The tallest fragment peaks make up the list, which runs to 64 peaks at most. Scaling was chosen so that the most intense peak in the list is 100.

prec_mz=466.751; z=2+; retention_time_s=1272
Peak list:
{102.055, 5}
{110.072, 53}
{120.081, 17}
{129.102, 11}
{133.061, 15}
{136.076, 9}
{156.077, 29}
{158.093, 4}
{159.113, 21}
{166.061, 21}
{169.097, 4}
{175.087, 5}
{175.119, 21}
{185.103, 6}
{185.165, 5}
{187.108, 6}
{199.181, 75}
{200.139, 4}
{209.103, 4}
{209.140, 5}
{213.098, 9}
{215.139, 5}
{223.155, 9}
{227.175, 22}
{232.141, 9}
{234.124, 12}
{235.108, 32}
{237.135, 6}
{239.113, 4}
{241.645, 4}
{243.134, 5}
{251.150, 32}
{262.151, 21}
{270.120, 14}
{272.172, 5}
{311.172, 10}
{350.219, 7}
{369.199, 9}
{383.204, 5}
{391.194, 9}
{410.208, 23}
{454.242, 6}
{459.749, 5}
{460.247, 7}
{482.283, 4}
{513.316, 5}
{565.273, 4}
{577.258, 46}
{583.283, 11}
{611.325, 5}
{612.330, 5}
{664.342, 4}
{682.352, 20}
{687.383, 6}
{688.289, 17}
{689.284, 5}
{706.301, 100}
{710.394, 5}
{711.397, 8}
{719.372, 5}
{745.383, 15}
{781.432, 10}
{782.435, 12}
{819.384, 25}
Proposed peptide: IHVEALGGH (almost certain)
Calculated mass: 931.4876 Da
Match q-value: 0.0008
Protein's organism: Mycobacterium tuberculosis
Measured neutral mass: 931.487 Da
Cleavage: one end was not made by the enzyme
Ions assigned: 156.077 is y1, 213.098 is y2, 270.120 is y3, 383.204 is y4, 454.242 is y5, 583.283 is y6, 682.352 is y7, 410.208 is y8^2, 251.150 is b2, 350.219 is b3, 565.273 is y6-H2O, 664.342 is y7-H2O, 223.155 is a2, 102.055 is E immonium, 110.072 is H immonium

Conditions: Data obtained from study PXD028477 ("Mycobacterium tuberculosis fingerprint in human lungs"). Organisms in this study: Homo sapiens and Mycobacterium tuberculosis H37Rv. Sample conditions: material: exhaled breath condensate; extract: total protein, trypsin digest. The digestion used trypsin. The mass spectrometer used for acquisition was Q Exactive HF-X.